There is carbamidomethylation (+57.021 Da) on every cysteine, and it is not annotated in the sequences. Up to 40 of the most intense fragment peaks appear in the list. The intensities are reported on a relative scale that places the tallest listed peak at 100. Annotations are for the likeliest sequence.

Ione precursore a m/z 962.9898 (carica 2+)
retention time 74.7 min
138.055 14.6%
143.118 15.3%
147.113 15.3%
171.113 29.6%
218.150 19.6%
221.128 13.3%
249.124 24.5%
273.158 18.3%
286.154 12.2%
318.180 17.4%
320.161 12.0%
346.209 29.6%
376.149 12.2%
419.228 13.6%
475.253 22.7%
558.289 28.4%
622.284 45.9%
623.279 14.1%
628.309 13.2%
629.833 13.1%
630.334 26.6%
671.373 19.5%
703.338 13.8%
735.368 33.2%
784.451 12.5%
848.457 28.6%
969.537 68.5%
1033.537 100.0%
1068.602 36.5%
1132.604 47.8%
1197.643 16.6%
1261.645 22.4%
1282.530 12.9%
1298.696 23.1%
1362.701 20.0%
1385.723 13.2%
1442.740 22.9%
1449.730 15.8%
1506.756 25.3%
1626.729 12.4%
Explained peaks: 143.12 (a2+); 147.11 (y1+); 171.11 (b2+); 218.15 (y2+); 221.13 (int FT-CO); 249.12 (int FT); 318.18 (b3+); 320.16 (int AFT); 346.21 (y4+); 419.23 (b4+); 475.25 (y5+); 558.29 (y11-NH3++); 622.28 (y6+); 671.37 (y7-CH4SO+); 735.37 (y7+); 784.45 (y8-CH4SO+); 848.46 (y8+); 969.54 (y10-CH4SO+); 1033.54 (y10+); 1068.60 (y11-CH4SO+); 1132.60 (y11+); 1197.64 (y12-CH4SO+); 1261.65 (y12+); 1298.70 (y13-CH4SO+); 1362.70 (y13+); 1385.72 (y14-CH4SO+); 1449.73 (y14+); 1506.76 (y15+)
Peptide candidates:
1. VAFTGSTEVGQLIM[+15.9949]EGAAK [99%]
PTMs: oxidation on M14; Mass error: +2.0 ppm; Matched intensity: 81%; Bond coverage: 15 of 18; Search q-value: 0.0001; Protein match: Omega-crystallin (DPMN_143512, A0A9D4GGH5); Organism: Dreissena polymorpha; Observed mass: 1923.965 Da; Order not fixed by the main ion series: V1-A2, G10-Q11, G16-A17

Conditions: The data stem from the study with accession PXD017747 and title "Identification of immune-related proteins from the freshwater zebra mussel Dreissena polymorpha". Sample organism: Dreissena polymorpha. The protease used was trypsin. Instrument = Q Exactive HF.